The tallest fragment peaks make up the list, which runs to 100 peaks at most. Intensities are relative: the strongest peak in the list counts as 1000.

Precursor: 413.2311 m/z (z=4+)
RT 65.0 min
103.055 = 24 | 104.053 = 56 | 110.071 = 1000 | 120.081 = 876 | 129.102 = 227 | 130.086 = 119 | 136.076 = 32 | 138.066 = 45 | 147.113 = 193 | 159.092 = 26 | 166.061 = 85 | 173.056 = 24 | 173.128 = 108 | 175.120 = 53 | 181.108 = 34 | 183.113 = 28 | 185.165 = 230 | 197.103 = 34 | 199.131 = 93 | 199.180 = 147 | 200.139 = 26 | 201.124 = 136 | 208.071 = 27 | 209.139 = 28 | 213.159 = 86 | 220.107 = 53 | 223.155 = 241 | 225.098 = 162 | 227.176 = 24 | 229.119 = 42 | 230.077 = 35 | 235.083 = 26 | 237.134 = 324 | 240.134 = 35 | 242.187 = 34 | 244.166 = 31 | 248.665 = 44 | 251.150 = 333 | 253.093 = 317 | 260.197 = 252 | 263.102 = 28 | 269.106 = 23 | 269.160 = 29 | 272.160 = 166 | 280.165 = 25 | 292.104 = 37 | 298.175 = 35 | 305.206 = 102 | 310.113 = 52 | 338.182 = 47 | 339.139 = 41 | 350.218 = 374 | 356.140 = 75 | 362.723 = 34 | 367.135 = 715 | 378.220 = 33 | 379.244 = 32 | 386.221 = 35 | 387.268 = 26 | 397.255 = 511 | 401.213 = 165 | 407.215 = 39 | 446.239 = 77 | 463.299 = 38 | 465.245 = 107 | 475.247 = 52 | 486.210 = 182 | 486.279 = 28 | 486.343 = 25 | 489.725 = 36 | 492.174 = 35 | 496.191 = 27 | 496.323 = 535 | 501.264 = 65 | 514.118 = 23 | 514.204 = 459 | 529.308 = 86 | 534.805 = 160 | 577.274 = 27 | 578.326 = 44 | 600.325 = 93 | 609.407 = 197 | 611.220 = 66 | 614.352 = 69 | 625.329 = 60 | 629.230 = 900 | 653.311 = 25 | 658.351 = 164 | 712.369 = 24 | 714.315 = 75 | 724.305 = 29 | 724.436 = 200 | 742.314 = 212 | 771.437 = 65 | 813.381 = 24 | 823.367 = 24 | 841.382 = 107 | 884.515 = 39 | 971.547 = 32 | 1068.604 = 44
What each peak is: y1 +R = 175.120 | y3 +PE = 401.213 | y4 +K = 529.308 | y5 +E = 658.351 | y6 +I = 771.437 | y6²⁺ = 386.221 | y7 +L = 884.515 | y8 +S = 971.547 | y8²⁺ = 486.279 | y9 +P = 1068.604 | y9²⁺ = 534.805 | y10²⁺ +M = 600.325 | y11³⁺ +H = 446.239 | y12²⁺ +S = 712.369 | y12³⁺ = 475.247 | b2 +LI = 227.176 | a2 = 199.180 | immonium M = 104.053 | immonium H = 110.071
Putative peptide: LISHMPSLIEKPER
Confidence: 0.99
Also possible: -
Mods: none
Molecular formula: C73H124N20O21S
Monoisotopic mass: 1648.8971 Da
Precursor mass error: -1.1 ppm
Backbone bonds with an ion: 11 of 13
Termini: one end was not made by the enzyme
Stretches of unproven order: P12-E13

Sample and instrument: The digest was prepared with trypsin. The fragments were produced by HCD.